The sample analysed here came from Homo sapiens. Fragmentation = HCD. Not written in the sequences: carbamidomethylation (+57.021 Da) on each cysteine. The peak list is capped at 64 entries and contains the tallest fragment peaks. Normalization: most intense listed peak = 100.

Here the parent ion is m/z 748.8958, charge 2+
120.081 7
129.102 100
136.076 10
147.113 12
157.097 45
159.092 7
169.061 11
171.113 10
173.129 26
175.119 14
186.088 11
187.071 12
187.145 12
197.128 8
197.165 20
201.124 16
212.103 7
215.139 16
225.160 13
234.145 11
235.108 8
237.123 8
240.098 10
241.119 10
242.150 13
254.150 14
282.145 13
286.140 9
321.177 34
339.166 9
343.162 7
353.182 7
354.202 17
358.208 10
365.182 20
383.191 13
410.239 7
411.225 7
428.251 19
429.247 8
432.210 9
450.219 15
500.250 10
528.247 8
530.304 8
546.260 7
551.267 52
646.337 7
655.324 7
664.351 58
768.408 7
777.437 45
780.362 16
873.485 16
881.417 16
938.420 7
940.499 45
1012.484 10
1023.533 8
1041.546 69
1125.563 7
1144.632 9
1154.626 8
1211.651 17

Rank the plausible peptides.
GVEGLTYLLTESSK
Assignment confidence: 0.99

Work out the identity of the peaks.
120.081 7 n/a
129.102 100 a2
136.076 10 Imm-Y
147.113 12 y1
157.097 45 b2
159.092 7 n/a
169.061 11 int EG-H2O
171.113 10 int GL
173.129 26 n/a
175.119 14 n/a
186.088 11 n/a
187.071 12 int EG
187.145 12 int LT-CO
197.128 8 int LT-H2O
197.165 20 n/a
201.124 16 n/a
212.103 7 n/a
215.139 16 int LT
225.160 13 n/a
234.145 11 y2
235.108 8 n/a
237.123 8 n/a
240.098 10 n/a
241.119 10 n/a
242.150 13 n/a
254.150 14 n/a
282.145 13 n/a
286.140 9 b3
321.177 34 y3
339.166 9 n/a
343.162 7 b4
353.182 7 n/a
354.202 17 n/a
358.208 10 n/a
365.182 20 n/a
383.191 13 n/a
410.239 7 n/a
411.225 7 n/a
428.251 19 n/a
429.247 8 n/a
432.210 9 y4-H2O
450.219 15 y4
500.250 10 n/a
528.247 8 n/a
530.304 8 n/a
546.260 7 n/a
551.267 52 y5
646.337 7 y6-H2O
655.324 7 n/a
664.351 58 y6
768.408 7 n/a
777.437 45 y7
780.362 16 n/a
873.485 16 n/a
881.417 16 n/a
938.420 7 n/a
940.499 45 y8
1012.484 10 n/a
1023.533 8 y9-H2O
1041.546 69 y9
1125.563 7 n/a
1144.632 9 n/a
1154.626 8 y10
1211.651 17 y11

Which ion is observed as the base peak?
Peak at m/z 129.102, assigned a2: the first 2 residues (GV), charge 1+, minus CO.

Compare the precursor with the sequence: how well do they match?
Against the calculated m/z of 748.8958, the error is 0.0 ppm.

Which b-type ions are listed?
b2, b3 and b4.

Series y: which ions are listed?
y1, y2, y3, y4, y5, y6, y7, y8, y9, y10 and y11.